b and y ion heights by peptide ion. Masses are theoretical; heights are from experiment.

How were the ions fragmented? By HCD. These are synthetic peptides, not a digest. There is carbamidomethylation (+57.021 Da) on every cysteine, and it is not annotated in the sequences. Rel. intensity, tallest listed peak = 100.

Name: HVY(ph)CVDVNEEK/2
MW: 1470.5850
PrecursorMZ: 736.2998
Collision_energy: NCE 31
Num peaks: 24
147.1128 35 y_1
237.1346 97 b_2
276.1554 35 y_2
405.1980 15 y_3
427.6488 9 b_6(2+)
477.1830 6 b_7(2+)
480.1643 25 b_3
519.2409 41 y_4
534.2045 1 b_8(2+)
598.7258 20 b_9(2+)
618.3093 49 y_5
640.1949 18 b_4
667.7703 10 y_10(2+)
733.3363 23 y_6
739.2633 30 b_5
832.4047 8 y_7
854.2903 100 b_6
953.3587 50 b_7
992.4354 21 y_8
1067.4016 29 b_8
1196.4442 29 b_9
1235.4650 91 y_9
1325.4868 16 b_10
1334.5334 25 y_10

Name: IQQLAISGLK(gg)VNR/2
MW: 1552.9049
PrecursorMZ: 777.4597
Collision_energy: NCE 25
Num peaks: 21
175.1190 4 y_1
242.1499 38 b_2
289.1619 9 y_2
370.2085 36 b_3
388.2303 11 y_3
483.2926 16 b_4
536.3171 4 y_9(2+)
554.3297 32 b_5
630.3682 14 y_4
656.8884 22 y_11(2+)
667.4138 20 b_6
720.9177 7 y_12(2+)
743.4523 5 y_5
754.4457 5 b_7
800.4737 40 y_6
887.5057 100 y_7
924.5513 4 b_9
1000.5898 62 y_8
1071.6270 68 y_9
1184.7109 31 y_10
1312.7695 35 y_11

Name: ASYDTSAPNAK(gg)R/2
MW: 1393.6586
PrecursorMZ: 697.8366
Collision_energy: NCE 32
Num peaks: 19
159.0764 6 b_2
175.1190 5 y_1
322.1397 1 b_3
385.7170 1 y_6(2+)
417.2568 3 y_2
437.1667 6 b_4
479.7569 1 y_8(2+)
488.2939 3 y_3
538.2144 4 b_5
602.3369 4 y_4
618.8020 1 y_10(2+)
625.2464 1 b_6
696.2835 1 b_7
699.3896 100 y_5
770.4268 29 y_6
857.4588 38 y_7
958.5065 24 y_8
1073.5334 18 y_9
1236.5967 3 y_10

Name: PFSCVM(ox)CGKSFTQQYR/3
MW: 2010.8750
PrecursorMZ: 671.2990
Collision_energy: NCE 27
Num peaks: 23
175.1190 5 y_1
245.1284 24 b_2
332.1605 7 b_3
338.1823 2 y_2
466.2408 3 y_3
492.1911 3 b_4
557.7856 3 y_9(2+)
585.7407 2 b_10(2+)
591.2595 3 b_5
594.2994 5 y_4
637.8010 7 y_10(2+)
695.3471 12 y_5
711.3187 10 y_11(2+)
738.2949 2 b_6
760.8528 10 y_12(2+)
840.8682 17 y_13(2+)
842.4155 9 y_6
884.3842 100 y_14(2+)
929.4476 26 y_7
957.9184 43 y_15(2+)
1057.5425 2 y_8
1114.5640 5 y_9
1274.5946 3 y_10

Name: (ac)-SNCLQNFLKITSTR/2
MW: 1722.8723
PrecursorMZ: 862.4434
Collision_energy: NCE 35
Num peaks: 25
175.1190 30 y_1
244.0928 23 b_2
276.1666 11 y_2
363.1987 34 y_3
404.1234 89 b_3
464.2463 100 y_4
483.2926 3 y_8(2+)
517.2075 30 b_4
540.3140 9 y_9(2+)
577.3304 88 y_5
604.3433 8 y_10(2+)
645.2661 5 b_5
660.8853 12 y_11(2+)
705.4254 77 y_6
740.9007 18 y_12(2+)
759.3090 14 b_6
797.9221 7 y_13(2+)
818.5094 66 y_7
906.3774 28 b_7
965.5778 52 y_8
1079.6207 96 y_9
1207.6793 86 y_10
1260.6405 7 b_10
1320.7634 34 y_11
1480.7941 6 y_12

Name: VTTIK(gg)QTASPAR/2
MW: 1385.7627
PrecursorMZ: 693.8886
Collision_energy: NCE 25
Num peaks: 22
175.1190 13 y_1
201.1234 9 b_2
302.1711 12 b_3
343.2088 59 y_3
415.2551 12 b_4
430.2408 58 y_4
486.7647 34 y_8(2+)
501.2780 29 y_5
543.3067 34 y_9(2+)
593.8306 98 y_10(2+)
602.3256 49 y_6
644.3544 45 y_11(2+)
657.3930 39 b_5
730.3842 81 y_7
785.4516 18 b_6
886.4993 12 b_7
957.5364 33 b_8
972.5221 100 y_8
1044.5684 31 b_9
1085.6062 19 y_9
1186.6538 31 y_10
1212.6583 7 b_11

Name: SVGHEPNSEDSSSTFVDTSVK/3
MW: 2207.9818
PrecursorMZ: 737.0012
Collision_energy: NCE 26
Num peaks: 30
147.1128 6 y_1
187.1077 12 b_2
246.1812 2 y_2
333.2133 6 y_3
361.1668 4 b_7(2+)
398.2160 4 y_7(2+)
404.6828 5 b_8(2+)
434.2609 18 y_4
448.7398 4 y_8(2+)
469.2041 14 b_9(2+)
510.2307 31 b_5
526.7176 43 b_10(2+)
549.2878 34 y_5
570.2336 42 b_11(2+)
613.7496 16 b_12(2+)
648.3563 69 y_6
721.3264 24 b_7
781.3237 4 b_15(2+)
795.4247 100 y_7
808.3584 18 b_8
896.4724 80 y_8
937.4010 28 b_9
983.5044 73 y_9
1011.9480 6 y_19(2+)
1052.4280 20 b_10
1070.5364 40 y_10
1139.4600 16 b_11
1157.5685 29 y_11
1226.4919 11 b_12
1272.5955 27 y_12

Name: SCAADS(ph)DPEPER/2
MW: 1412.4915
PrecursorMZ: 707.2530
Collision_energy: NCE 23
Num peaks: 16
175.1190 24 y_1
248.0699 89 b_2
319.1071 68 b_3
390.1442 41 b_4
401.2143 100 y_3
505.1711 32 b_5
583.7217 20 y_10(2+)
627.3097 87 y_5
663.7371 13 y_11(2+)
742.3366 16 y_6
787.1964 43 b_7
909.3350 37 y_7
1013.2918 43 b_9
1024.3619 49 y_8
1095.3990 65 y_9
1166.4362 89 y_10

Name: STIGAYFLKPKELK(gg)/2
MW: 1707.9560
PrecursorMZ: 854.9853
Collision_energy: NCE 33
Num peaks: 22
189.0870 17 b_2
261.1557 39 y_1
302.1711 3 b_3
359.1925 14 b_4
374.2398 24 y_2
430.2296 7 b_5
503.2824 4 y_3
558.8424 3 y_8(2+)
593.2930 3 b_6
631.3774 11 y_4
640.3741 3 y_9(2+)
675.8926 4 y_10(2+)
704.4034 9 y_11(2+)
728.4301 100 y_5
740.3614 2 b_7
760.9454 5 y_12(2+)
856.5251 46 y_6
969.6091 20 y_7
1116.6776 24 y_8
1279.7408 22 y_9
1335.7307 3 b_12
1407.7994 16 y_11

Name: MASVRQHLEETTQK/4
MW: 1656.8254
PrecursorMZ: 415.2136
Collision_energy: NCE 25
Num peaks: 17
147.1128 4 y_1
203.0849 1 b_2
275.1714 1 y_2
376.2191 2 y_3
405.7056 3 b_7(2+)
424.7216 3 y_7(2+)
462.2476 1 b_8(2+)
477.2667 4 y_4
485.9232 16 y_12(3+)
509.6022 100 y_13(3+)
526.7689 2 b_9(2+)
591.2902 2 b_10(2+)
606.3093 7 y_5
635.3309 3 y_10(2+)
641.8141 1 b_11(2+)
735.3519 9 y_6
848.4360 2 y_7

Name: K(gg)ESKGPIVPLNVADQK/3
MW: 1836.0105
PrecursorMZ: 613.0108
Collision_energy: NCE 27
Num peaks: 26
147.1128 2 y_1
275.1714 7 y_2
371.1981 5 b_6(2+)
372.1878 5 b_2
390.1983 3 y_3
427.7402 17 b_7(2+)
442.7455 62 y_8(2+)
459.2198 2 b_3
461.2354 7 y_4
477.2744 29 b_8(2+)
492.2797 8 y_9(2+)
525.8007 7 b_9(2+)
560.3038 4 y_5
582.3428 7 b_10(2+)
587.3148 4 b_4
639.3643 3 b_11(2+)
644.3362 3 b_5
674.3468 21 y_6
688.8984 2 b_12(2+)
733.4223 3 y_14(2+)
787.4308 12 y_7
854.4730 24 b_7
884.4836 100 y_8
953.5414 47 b_8
983.5520 6 y_9
1096.6361 1 y_10

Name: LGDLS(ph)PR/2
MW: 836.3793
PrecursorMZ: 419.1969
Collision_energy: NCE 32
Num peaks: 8
171.1128 25 b_2
175.1190 41 y_1
272.1717 100 y_2
286.1397 15 b_3
439.1701 8 y_3
552.2542 26 y_4
667.2811 9 y_5
724.3026 38 y_6

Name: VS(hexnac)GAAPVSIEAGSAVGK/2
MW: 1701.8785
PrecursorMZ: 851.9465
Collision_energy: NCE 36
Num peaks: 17
147.1128 3 y_1
204.1343 17 y_2
303.2027 9 y_3
374.2398 7 y_4
461.2718 10 y_5
518.2933 29 y_6
557.8088 18 y_12(2+)
589.3304 37 y_7
593.3273 2 y_13(2+)
718.3730 36 y_8
831.4570 16 y_9
918.4891 52 y_10
1017.5575 12 y_11
1114.6102 100 y_12
1185.6473 17 y_13
1256.6844 1 y_14
1313.7059 7 y_15